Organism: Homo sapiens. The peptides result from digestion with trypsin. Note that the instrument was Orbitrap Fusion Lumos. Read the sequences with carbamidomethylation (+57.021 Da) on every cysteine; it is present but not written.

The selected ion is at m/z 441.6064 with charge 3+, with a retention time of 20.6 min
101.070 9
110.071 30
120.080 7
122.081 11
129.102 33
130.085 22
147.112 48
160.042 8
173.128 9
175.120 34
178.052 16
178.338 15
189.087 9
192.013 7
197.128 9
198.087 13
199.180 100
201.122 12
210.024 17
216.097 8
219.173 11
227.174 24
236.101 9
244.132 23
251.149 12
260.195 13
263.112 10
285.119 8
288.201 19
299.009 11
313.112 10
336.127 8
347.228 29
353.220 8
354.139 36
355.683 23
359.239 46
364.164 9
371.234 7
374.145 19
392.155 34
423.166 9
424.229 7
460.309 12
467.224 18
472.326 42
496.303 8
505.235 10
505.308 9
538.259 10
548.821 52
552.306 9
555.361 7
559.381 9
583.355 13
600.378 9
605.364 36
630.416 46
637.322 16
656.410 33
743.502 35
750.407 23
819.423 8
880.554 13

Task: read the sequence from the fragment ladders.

With a charge of 3+, the precursor at m/z 441.6064 amounts to 1321.797 Da as a neutral molecule.

The y ions, taken from the C-terminus, build up from water plus a proton (19.018):
y1 147.112: +128.094 = K
y2 260.195: +113.083 = L/I
y3 347.228: +87.033 = S
y4 460.309: +113.081 = L/I
y5 559.381: +99.072 = V
y6 630.416: +71.035 = A
y7 743.502: +113.086 = L/I
y8 880.554: +137.052 = H
Between the last y ion and the whole peptide (MH+): 442.25 = a gap, left open

That gives [442.25 Da]HLAVLSLK; these steps do not settle the rest. I and L are not distinguished.

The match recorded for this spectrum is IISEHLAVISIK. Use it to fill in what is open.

442.25: IISE, 442.243 by calculation
The whole peptide comes to 1321.797 Da, against 1321.797 measured.

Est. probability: 99%
Assigned peaks: H immonium at 110.071, y1-18 at 129.102, y1-17 at 130.085, y1 at 147.112, a2 at 199.180, b2 at 227.174, y2 at 260.195, SEH-18 internal at 336.127, y3 at 347.228, SEH internal at 354.139, y4 at 460.309, ISEH internal at 467.224, y9-18(2+) at 496.303, y9(2+) at 505.308, y10(2+) at 548.821, y5 at 559.381, y11(2+) at 605.364, y6 at 630.416, y7 at 743.502, y8 at 880.554